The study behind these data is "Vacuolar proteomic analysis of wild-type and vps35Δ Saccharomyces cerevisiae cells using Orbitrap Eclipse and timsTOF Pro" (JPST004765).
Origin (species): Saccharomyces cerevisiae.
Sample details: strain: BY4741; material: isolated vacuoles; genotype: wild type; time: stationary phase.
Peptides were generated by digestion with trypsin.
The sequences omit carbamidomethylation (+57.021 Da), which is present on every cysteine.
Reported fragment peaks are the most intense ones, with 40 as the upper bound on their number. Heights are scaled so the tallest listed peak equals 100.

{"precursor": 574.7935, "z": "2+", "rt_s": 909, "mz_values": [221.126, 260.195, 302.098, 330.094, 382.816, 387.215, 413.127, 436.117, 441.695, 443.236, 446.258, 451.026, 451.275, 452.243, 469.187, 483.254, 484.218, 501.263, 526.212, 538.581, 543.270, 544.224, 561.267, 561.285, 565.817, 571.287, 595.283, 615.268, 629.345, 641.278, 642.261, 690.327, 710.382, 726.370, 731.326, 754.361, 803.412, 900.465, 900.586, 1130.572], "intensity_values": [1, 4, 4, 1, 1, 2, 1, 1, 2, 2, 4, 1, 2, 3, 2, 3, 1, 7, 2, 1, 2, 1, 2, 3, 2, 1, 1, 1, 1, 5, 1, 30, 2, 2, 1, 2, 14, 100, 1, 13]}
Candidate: FTPLEDGELK [0.99]
Modifications: none | Theoretical neutral mass: 1147.5761 Da | Precursor mass error: -3.2 ppm | Intensity explained: 76% | Cleavages seen: 7 of 9 | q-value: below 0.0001 | Protein match: CAAX prenyl protease 1 (STE24, P47154) | Protein positions: 224-233 | Taxon: Saccharomyces cerevisiae | Neutral mass: 1147.572 Da | Order taken from the database: G7-E8, L9-K10
Identified fragments:
a2 221.126
y2 260.195
internal EDG 302.098
y4 446.258
y9^2+ 501.263
y5-H2O 543.270
y5 561.285
internal PLEDGE 641.278
y6 690.327
y7 803.412
y8 900.465